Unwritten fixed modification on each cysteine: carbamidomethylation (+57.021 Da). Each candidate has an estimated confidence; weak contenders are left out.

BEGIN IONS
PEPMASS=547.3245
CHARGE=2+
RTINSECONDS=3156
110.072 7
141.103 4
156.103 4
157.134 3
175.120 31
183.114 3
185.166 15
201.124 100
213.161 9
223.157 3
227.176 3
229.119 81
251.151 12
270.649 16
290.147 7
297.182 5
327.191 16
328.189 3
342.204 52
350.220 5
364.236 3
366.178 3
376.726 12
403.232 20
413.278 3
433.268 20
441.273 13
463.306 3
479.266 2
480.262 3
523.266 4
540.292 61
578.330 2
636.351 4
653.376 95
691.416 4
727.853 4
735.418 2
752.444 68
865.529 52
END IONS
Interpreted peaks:
mz,ion
175.120,y1+
290.147,y2+
403.232,y3+
540.292,y4+
270.649,y4++
653.376,y5+
327.191,y5++
752.444,y6+
376.726,y6++
865.529,y7+
433.268,y7++
229.119,b2+
342.204,b3+
441.273,b4+
691.416,b6+
523.266,y4-NH3+
636.351,y5-NH3+
735.418,y6-NH3+
201.124,a2+
413.278,a4+
185.166,internal LV-CO
213.161,internal LV
223.157,internal LH-CO
227.176,internal IL
251.151,internal LH
350.220,internal VLH
364.236,internal LHL
366.178,internal HLD
463.306,internal LVLH
479.266,internal LHLD
110.072,imm(H)
Peptide call: DILVLHLDR (almost certain, 99%)
Modifications: none; Calculated monoisotopic mass: 1092.6291 Da; Explained intensity: 96%; Bond coverage: 7 of 8; Precursor neutral mass: 1092.634 Da

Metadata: Sample: Homo sapiens. The technique used to fragment the peptides was HCD.